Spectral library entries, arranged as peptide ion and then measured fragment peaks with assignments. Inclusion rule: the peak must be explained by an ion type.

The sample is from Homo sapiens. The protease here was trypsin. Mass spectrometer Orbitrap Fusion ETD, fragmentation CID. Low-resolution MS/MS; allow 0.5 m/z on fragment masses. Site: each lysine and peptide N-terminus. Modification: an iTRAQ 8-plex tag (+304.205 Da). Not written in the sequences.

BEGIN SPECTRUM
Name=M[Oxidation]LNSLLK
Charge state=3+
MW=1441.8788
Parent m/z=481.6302
# mass  Relative intensity  ion
451.36  999  y1
440.28  283  b5^2+ or y5^2+
879.52  282  b5
679.44  199  b3
497.28  184  b6^2+
564.42  118  y2
880.46  117  b5 13C
382.75  106  y4^2+
764.51  62  y4
680.43  52  b3 13C
END SPECTRUM
Confidence: 90%
Also possible: ALFQDIK | 5%

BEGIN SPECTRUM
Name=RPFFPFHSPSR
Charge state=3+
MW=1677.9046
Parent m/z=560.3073
# mass  Relative intensity  ion
548.89  999  b6^2+
554.27  944  precursor-H2O^3+
446.24  650  y4
827.37  456  y7
583.30  428  y5
475.32  397  b5^2+
426.75  388  b4^2+
530.47  315  a2
730.41  270  y6
852.53  264  b4
414.24  216  y7^2+
1096.62  210  b6
584.30  200  y5 13C
539.82  191  b6-H2O^2+
617.37  186  b7^2+
660.80  185  b8^2+
828.39  185  y7 13C
END SPECTRUM
Confidence: 95%